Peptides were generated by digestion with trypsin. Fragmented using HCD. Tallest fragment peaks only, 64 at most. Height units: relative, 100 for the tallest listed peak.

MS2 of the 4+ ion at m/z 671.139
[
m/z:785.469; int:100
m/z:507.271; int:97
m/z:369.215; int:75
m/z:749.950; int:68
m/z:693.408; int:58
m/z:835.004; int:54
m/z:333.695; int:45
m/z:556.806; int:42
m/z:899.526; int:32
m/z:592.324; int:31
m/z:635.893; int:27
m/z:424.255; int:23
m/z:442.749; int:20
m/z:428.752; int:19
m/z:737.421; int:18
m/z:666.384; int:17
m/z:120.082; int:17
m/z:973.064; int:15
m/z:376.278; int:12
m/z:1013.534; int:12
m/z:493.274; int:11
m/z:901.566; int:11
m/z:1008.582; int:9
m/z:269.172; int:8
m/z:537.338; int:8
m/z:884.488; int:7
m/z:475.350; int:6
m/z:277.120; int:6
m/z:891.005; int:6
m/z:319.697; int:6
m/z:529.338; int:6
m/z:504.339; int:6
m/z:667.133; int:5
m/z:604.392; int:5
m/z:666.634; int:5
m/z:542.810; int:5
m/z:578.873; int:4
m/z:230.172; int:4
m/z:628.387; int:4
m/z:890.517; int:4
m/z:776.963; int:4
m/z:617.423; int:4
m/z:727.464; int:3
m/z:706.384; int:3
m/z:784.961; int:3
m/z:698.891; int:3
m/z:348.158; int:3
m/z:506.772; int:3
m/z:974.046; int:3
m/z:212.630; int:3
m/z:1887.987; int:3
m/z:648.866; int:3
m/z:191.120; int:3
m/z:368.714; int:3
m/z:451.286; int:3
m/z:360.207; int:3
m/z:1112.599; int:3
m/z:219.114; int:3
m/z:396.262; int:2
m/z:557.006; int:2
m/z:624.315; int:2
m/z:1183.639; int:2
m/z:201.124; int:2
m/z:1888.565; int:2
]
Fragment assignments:
  376.28 y1 +K[TMT6plex]
  475.35 y2 +V
  604.39 y3 +E
  901.57 y6 +PTV
  451.29 y6^2+
  529.34 y7^2+ +R
  578.87 y8^2+ +V
  635.89 y9^2+ +N
  693.41 y10^2+ +D
  749.95 y11^2+ +L
  785.47 y12^2+ +A
  835.00 y13^2+ +V
  557.01 y13^3+
  899.53 y14^2+ +E
  973.06 y15^2+ +F
  1008.58 y16^2+ +A
  424.26 b2 +[TMT6plex]-GH
  212.63 b2^2+
  537.34 b3 +L
  269.17 b3^2+
  666.38 b4 +E
  333.70 b4^2+
  737.42 b5 +A
  369.22 b5^2+
  884.49 b6 +F
  442.75 b6^2+
  1013.53 b7 +E
  507.27 b7^2+
  1112.60 b8 +V
  556.81 b8^2+
  1183.64 b9 +A
  592.32 b9^2+
  648.87 b10^2+ +L
  706.38 b11^2+ +D
  776.96 y12-NH3^2+
  890.52 y14-H2O^2+
  891.01 y14-NH3^2+
  360.21 b5-H2O^2+
  396.26 a2
  666.63 prec-H2O^4+
  191.12 int AF-CO
  201.12 int TV
  219.11 int AF
  277.12 int FE
  348.16 int EAF
  120.08 Imm-F
  230.17 whole tag
Peptide candidates: {"[TMT6plex]-GHLEAFEVALDNVRPTVEVK[TMT6plex]": 0.99}
Formula: C115[13C]8H199N29[15N]2O35
Bond coverage: 16 of 19
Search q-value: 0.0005
Precursor neutral mass: 2680.527 Da